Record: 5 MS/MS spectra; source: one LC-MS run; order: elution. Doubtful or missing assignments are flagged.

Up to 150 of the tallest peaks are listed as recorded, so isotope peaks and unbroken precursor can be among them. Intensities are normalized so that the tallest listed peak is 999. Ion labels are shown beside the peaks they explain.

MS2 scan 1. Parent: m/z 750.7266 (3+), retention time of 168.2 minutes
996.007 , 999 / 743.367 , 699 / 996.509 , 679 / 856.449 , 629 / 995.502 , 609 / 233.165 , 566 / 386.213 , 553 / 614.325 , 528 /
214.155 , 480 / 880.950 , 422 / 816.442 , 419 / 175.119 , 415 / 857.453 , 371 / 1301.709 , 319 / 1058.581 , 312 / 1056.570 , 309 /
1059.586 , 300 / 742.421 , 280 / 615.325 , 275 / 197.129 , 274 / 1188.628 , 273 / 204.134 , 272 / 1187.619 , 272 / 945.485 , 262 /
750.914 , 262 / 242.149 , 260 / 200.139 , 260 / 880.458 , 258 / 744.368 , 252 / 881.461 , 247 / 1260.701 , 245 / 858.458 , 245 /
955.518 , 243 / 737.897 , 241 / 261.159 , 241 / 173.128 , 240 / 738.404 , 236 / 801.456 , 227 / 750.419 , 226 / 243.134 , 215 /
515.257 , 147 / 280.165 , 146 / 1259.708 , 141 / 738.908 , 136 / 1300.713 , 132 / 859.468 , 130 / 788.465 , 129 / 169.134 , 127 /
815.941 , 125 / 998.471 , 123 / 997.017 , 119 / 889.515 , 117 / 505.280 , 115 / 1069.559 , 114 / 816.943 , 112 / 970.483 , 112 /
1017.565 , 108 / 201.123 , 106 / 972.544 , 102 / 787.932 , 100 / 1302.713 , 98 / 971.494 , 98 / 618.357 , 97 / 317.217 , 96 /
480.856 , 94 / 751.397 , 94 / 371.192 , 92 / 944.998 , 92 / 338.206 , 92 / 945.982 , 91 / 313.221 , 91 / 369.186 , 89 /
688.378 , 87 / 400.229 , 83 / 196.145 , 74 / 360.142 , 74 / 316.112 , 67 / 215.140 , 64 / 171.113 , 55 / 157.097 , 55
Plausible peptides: not identified

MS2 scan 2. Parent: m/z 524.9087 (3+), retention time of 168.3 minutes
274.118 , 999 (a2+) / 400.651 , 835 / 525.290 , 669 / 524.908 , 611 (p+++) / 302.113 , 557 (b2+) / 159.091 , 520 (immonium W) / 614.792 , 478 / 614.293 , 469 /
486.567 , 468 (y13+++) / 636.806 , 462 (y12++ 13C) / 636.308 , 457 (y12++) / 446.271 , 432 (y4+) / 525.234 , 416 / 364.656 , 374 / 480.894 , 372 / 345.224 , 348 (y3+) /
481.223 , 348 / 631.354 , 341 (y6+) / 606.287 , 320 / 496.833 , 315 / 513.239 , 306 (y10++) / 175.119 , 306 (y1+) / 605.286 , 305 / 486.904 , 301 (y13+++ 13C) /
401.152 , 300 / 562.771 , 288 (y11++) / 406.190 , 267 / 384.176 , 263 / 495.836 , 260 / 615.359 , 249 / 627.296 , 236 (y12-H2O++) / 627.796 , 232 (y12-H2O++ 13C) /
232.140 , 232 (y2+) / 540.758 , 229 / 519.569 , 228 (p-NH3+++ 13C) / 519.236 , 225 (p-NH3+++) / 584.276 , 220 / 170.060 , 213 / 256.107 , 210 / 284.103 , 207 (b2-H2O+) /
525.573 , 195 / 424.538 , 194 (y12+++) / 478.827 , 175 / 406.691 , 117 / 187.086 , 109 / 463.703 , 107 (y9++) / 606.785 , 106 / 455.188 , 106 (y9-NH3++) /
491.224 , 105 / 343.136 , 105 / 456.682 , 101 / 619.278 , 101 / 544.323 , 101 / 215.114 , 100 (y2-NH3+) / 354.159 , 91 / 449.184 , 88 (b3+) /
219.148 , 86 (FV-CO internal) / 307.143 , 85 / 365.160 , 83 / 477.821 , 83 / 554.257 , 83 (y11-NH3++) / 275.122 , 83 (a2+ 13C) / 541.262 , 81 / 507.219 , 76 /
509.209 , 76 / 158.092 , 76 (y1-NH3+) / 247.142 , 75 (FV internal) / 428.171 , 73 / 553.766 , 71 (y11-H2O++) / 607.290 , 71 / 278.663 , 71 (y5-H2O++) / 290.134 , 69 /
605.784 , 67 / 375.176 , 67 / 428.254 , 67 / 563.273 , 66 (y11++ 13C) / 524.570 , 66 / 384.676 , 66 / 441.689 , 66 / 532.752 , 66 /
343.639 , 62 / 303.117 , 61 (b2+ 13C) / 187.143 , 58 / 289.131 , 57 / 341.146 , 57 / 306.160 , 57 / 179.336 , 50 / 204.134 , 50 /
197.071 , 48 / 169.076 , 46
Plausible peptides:
1) DWFVVDAAGQTLGR and a calcium ion in place of two protons (+37.947 Da), position not fixed by the fragments: highly likely

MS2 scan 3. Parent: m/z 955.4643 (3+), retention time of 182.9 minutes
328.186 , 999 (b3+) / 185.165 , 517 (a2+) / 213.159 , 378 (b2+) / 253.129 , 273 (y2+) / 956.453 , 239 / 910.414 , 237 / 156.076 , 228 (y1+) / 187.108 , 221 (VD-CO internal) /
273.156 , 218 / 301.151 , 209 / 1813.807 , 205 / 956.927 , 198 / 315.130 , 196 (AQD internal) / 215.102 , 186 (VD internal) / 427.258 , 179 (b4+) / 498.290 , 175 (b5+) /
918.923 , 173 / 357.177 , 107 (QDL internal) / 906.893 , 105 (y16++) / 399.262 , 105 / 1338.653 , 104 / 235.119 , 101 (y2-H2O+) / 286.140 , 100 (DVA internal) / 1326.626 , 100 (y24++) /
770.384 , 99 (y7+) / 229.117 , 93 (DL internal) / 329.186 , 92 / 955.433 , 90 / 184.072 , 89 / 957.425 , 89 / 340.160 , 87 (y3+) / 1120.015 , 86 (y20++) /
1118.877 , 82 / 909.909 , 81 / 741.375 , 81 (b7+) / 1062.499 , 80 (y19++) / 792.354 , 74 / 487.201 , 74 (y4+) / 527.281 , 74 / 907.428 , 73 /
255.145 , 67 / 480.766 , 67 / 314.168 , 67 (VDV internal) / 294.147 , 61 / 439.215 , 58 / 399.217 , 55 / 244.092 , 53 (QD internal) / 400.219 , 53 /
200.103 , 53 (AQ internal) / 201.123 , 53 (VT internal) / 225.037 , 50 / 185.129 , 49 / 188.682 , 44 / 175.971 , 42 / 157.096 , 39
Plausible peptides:
1) LVDVAQDLVVTEIDC[Carbamidomethyl]GTEHGLLM[Oxidation]SPH: almost certain
Backbone bonds with an ion: 12 of 25; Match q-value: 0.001

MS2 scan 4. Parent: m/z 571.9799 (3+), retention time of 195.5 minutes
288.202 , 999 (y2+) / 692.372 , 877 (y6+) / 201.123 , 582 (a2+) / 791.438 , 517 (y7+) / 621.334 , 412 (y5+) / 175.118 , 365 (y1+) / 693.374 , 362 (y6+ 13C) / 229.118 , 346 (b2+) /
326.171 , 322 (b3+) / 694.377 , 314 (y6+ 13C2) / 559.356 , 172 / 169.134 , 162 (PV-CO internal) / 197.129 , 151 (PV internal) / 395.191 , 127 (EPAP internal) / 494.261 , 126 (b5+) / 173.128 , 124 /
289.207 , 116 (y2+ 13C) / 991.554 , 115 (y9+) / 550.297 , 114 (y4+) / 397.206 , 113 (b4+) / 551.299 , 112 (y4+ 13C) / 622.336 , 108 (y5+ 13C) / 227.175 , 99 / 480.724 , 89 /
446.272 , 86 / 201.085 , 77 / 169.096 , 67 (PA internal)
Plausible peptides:
1) VEPAPVESLVAAFDLR selected as M+1: almost certain
Backbone bonds with an ion: 11 of 15; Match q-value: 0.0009

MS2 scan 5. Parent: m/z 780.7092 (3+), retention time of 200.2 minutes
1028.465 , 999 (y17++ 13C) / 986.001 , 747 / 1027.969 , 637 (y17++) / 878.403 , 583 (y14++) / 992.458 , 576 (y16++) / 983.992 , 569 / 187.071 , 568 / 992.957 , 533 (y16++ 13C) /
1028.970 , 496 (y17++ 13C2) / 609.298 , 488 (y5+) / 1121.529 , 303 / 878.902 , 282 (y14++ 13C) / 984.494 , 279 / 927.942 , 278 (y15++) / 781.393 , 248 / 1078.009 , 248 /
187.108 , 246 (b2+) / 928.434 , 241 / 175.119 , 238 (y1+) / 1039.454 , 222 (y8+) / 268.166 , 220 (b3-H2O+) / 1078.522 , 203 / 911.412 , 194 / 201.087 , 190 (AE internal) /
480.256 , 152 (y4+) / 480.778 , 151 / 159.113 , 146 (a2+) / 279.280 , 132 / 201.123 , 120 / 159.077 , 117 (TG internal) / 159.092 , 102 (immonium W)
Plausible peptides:
1) VSVAEVIEQPLNEWDEFTGR, carrying a sodium ion in place of a proton (+21.982 Da) at an undetermined site: about even

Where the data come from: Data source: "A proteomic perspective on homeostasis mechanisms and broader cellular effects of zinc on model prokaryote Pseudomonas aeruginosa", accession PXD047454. The sample derives from Pseudomonas aeruginosa PAO1. The sample: material: cells; medium: M9 minimal medium; time: 16 h (mid-log phase). Protease for the digest: trypsin. MS used: Q Exactive.